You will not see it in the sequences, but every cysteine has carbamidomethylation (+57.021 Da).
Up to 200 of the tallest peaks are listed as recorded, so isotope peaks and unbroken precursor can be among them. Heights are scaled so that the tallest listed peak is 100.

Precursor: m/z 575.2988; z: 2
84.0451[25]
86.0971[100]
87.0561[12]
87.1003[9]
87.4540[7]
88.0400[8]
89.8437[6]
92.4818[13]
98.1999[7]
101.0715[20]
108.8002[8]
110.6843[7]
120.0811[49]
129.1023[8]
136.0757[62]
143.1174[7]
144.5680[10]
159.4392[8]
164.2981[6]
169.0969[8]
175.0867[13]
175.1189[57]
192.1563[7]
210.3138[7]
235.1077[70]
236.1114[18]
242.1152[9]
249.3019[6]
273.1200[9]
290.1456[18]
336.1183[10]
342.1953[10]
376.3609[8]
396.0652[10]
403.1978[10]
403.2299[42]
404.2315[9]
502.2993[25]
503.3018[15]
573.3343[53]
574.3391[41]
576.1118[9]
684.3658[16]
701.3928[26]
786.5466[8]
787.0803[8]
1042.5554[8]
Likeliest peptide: GDYIQAVLDR
Estimated confidence: near certain, 99%
Chemical formula: C50H80N14O17
Theoretical neutral mass: 1148.5826 Da
Precursor mass error: +0.4 ppm
Explained intensity: 61%
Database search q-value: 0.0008
From protein: Alpha-1,4 glucan phosphorylase (pygl, A0A8C4IMS3)
Protein positions: 300-309
Organism: Dicentrarchus labrax
Annotation:
84.05: Imm-Q-NH3
86.10: Imm-L/I
87.10: Imm-L/I 13C
88.04: Imm-D
101.07: Imm-Q
136.08: Imm-Y
175.12: y1
273.12: y2-NH3
290.15: y2
336.12: b3
342.20: y6-H2O++
403.23: y3
404.23: y3 13C
502.30: y4
503.30: y4 13C
573.33: y5
574.34: y5 13C
684.37: y6-NH3
701.39: y6

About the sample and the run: In terms of species, the sample is from Dicentrarchus labrax. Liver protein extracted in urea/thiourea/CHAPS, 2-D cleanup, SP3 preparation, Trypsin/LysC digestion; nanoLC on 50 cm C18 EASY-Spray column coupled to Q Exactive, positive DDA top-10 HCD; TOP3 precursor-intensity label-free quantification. Proteins were cut into peptides with trypsin. What were the spectra measured on? Q Exactive.